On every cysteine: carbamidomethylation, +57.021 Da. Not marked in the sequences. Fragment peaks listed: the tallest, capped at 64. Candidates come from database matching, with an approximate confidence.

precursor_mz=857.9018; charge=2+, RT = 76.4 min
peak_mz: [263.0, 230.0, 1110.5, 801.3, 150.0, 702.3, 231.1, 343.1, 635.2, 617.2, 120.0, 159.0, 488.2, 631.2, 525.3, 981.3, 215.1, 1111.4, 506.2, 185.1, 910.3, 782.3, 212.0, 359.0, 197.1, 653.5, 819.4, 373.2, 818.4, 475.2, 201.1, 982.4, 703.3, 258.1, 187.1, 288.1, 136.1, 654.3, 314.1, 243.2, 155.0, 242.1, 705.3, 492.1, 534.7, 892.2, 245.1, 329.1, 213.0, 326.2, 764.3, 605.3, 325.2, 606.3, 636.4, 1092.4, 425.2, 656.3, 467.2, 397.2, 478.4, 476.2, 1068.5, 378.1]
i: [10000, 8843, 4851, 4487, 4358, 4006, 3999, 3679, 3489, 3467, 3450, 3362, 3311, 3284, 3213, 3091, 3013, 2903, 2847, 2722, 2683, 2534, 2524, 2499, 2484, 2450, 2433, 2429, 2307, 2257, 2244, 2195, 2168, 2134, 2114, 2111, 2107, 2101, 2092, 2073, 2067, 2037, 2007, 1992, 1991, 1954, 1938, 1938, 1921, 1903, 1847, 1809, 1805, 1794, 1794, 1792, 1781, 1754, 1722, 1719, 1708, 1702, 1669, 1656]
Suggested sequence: AGETFEFQAEITQLM
How sure: 99%
Mods: none; Formula: C76H115N17O26S; Theoretical neutral mass: 1713.7920 Da; Error: -1.7 ppm; Explained intensity: 45%; Cleavages seen: 11 of 14; From protein: ATP-dependent molecular chaperone HSC82 (HSC82, P15108); Taxon: Saccharomyces cerevisiae; Precursor neutral mass: 1713.789 Da; Cleavage: one end was not made by the enzyme; Residues whose order the peaks leave open: A1-E3, T12-Q13
Assigned peaks: 120.0 F immonium | 150.0 y1 | 230.0 a3 | 245.1 y2-H2O | 258.1 b3 | 263.0 y2 | 359.0 b4 | 373.2 y3-H2O | 475.2 y4-NH3 | 488.2 b5-H2O | 492.1 y4 | 506.2 b5 | 605.3 y5 | 617.2 b6-H2O | 635.2 b6 | 636.4 b6+i | 764.3 b7-H2O | 782.3 b7 | 910.3 b8 | 981.3 b9 | 982.4 b9+i | 1092.4 b10-H2O | 1110.5 b10 | 1111.4 b10+i

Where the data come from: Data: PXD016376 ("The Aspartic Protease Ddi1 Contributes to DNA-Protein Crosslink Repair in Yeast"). Taxonomy: Saccharomyces cerevisiae. Experimental condition: material: chromatin fraction. Cleavage enzyme: trypsin. The spectra come from Orbitrap Fusion, and fragmentation was by HCD. Fragment masses are of low resolution, good to about 0.5 m/z.